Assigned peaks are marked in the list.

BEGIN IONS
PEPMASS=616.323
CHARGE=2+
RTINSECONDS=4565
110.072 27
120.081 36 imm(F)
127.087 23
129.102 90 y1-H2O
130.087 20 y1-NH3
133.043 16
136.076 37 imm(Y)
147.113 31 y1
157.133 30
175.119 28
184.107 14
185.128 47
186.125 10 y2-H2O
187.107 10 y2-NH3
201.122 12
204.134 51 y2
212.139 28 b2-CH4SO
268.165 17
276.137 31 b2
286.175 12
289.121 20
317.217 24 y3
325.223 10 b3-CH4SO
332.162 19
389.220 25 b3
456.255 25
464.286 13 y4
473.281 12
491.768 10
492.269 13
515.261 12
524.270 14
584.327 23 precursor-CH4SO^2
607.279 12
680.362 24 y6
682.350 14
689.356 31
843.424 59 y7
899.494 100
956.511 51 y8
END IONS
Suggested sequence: M[Oxidation]KLYSEFLGK - 0.99
Chemical formula: C57H90N12O16S; Backbone bonds with an ion: 7 of 9; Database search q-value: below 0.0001; Precursor neutral mass: 1230.631 Da

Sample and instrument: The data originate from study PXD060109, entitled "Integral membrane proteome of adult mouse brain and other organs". Source species: Mus musculus. Recorded for this sample: genotype: wild type; material: bladder; extract: integral membrane fraction (carbonate-extracted); time: adult. Proteins were cut into peptides with trypsin.